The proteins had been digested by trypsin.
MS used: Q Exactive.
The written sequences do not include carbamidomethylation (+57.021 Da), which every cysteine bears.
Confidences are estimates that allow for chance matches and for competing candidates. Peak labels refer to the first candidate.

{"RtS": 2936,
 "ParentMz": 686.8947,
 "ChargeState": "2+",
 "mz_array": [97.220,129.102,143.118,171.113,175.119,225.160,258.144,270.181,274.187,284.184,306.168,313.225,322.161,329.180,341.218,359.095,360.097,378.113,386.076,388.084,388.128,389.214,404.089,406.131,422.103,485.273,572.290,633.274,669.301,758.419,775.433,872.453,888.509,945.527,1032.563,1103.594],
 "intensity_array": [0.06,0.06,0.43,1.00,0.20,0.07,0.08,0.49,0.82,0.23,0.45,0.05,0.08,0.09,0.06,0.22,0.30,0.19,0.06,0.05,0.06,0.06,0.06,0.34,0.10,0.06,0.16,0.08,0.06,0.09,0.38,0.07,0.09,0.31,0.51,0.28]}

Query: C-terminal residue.
Arginine [R].

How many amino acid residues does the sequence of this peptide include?
14 residues long.

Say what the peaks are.
* 175.119 = y1 +R
* 274.187 = y2 +V
* 389.214 = y3 +D
* 775.433 = y7
* 888.509 = y8 +L
* 945.527 = y9 +G
* 1032.563 = y10 +S
* 1103.594 = y11 +A
* 171.113 = b2 +AV
* 270.181 = b3 +V
* 341.218 = b4 +A
* 485.273 = b6 +SG
* 143.118 = a2
* 313.225 = a4
* 258.144 = VAS internal
* 329.180 = ASGL internal

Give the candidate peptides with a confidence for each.
1) AVVASGLSSVLDVR (confidence 99%)

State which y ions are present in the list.
y1, y2, y3, y7, y8, y9, y10 and y11.

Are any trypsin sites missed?
No missed sites.